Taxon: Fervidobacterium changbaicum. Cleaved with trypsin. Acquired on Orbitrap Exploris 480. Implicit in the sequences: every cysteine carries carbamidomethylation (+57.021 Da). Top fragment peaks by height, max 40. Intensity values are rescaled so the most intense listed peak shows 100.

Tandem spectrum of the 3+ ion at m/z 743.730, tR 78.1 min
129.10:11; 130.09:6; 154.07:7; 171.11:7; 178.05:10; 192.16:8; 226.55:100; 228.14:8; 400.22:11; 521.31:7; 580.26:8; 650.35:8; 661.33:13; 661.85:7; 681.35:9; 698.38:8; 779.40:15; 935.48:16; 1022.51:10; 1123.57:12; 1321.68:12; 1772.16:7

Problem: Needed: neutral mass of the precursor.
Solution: 2228.168 Da, obtained as 3 × (m/z − 1.00728).

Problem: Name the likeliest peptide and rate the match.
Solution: LNTALQGPLPTTSGVEEFQVK (prob. 99%)

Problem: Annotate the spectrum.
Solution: y1-H2O 129.10; y1-NH3 130.09; b2 228.14; b4 400.22; y4 521.31; y5 650.35; y12 2+ 661.33; b7-NH3 681.35; b7 698.38; y6 779.40; y8 935.48; y9 1022.51; y10 1123.57; y12 1321.68

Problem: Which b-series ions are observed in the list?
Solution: b2, b4 and b7.

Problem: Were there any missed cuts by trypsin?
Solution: Zero.